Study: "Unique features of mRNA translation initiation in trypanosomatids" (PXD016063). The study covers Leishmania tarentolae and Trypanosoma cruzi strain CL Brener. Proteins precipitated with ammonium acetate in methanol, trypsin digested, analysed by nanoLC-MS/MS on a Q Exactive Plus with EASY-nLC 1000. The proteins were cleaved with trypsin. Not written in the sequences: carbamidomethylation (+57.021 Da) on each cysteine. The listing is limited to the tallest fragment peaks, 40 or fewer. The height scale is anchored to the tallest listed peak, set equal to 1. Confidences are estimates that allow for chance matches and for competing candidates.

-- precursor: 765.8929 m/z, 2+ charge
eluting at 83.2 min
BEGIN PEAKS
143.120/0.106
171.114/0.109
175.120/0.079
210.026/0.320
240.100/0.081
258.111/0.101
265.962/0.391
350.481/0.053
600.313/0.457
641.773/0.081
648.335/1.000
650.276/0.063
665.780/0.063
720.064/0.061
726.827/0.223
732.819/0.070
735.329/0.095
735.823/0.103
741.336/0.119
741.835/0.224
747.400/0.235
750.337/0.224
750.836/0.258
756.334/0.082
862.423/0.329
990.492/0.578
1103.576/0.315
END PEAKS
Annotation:
a2+: 143.120
b2+: 171.114
y1+: 175.120
EQ-H2O internal: 240.100
EQ internal: 258.111
y6+: 648.335
y7+: 747.400
y9+: 990.492
y10+: 1103.576
Best hit: GLEQLQDVPTSTSR
Estimated probability: 0.99
Mods: none
Chemical formula: C63H107N19O25
Calculated mass: 1529.7686 Da
Error: +1.8 ppm
Matched intensity: 45%
Cleavages seen: 6 of 13
Organism: Trypanosoma cruzi
Precursor neutral mass: 1529.771 Da
Specificity: one end was not made by the enzyme